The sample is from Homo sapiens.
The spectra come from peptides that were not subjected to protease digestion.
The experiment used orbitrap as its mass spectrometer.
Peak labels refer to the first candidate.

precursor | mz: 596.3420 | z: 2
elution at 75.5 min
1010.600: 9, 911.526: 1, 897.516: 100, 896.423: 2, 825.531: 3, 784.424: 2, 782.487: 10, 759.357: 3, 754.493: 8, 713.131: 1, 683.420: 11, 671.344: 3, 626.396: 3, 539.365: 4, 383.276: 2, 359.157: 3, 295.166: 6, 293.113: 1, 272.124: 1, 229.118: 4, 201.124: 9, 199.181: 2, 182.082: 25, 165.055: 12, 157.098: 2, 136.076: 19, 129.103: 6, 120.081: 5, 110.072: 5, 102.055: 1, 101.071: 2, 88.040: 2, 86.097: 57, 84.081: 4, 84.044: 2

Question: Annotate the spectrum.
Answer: y_1 at 182.082; y_2 at 295.166; b_3 at 383.276; b_5 at 539.365; b_6 at 626.396; b_7 at 683.420; b_8 at 782.487; b_9 at 897.516; b_10 at 1010.600; a_2 at 199.181; a_8 at 754.493; internal GV-CO at 129.103; internal GV at 157.098; internal DL-CO at 201.124; internal DL at 229.118; internal GVD at 272.124; internal SGVD at 359.157; immonium L/I at 86.097; immonium D at 88.040; immonium Y at 136.076

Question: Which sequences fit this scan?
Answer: LLRGVSGVDLY
How sure: near certain, 99%
Other possibilities: none close

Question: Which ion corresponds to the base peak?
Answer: The peak at m/z 897.516 is the ion b_9, which here means the first 9 residues (LLRGVSGVD), charge 1+.

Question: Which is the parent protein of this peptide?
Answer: Nuclear receptor corepressor 2 (NCOR2, Q9Y618), residues 1614 to 1624.

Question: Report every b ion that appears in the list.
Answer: b3, b5, b6, b7, b8, b9 and b10.

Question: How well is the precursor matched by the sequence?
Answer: The calculated m/z is 596.3402, so the error is +3.0 ppm.